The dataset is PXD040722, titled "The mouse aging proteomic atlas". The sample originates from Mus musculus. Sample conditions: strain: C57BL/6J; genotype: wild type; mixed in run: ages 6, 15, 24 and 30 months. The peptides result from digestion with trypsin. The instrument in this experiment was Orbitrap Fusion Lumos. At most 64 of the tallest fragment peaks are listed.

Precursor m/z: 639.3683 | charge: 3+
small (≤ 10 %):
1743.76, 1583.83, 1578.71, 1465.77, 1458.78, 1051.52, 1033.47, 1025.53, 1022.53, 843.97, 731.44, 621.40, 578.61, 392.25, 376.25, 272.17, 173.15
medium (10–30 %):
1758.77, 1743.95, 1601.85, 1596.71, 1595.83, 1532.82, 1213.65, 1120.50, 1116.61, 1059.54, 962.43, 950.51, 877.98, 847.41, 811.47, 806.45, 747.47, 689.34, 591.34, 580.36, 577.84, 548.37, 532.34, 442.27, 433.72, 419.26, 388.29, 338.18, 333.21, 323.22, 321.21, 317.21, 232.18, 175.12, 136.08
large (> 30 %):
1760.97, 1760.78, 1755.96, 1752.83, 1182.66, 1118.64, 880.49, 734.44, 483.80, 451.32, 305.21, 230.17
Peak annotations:
451.32: y1 +K(+304.21)
580.36: y2 +E
734.44: y4 +PG
950.51: y6 +SE
419.26: b1 +(+304.21)-N
483.80: b3^2 +K(+304.21)D
1182.66: b5 +SE
1465.77: b8 +PGE
305.21: cleaved tag
Best match: (+304.21)-NK(+304.21)DSEPGEK(+304.21) 95%
Modified residues: a TMTpro tag on the N-terminus, a TMTpro tag on K2 and a TMTpro tag on K9 | Molecular formula: C64[13C]21H141N15[15N]6O27 | Monoisotopic mass: 1915.0832 Da | Mass error: -0.1 ppm | Explained intensity: 23% | Bond coverage: 5 of 8 | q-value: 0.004 | Taxon: Mus musculus | Residues whose order the peaks leave open: K2-D3, S4-E5, P6-G7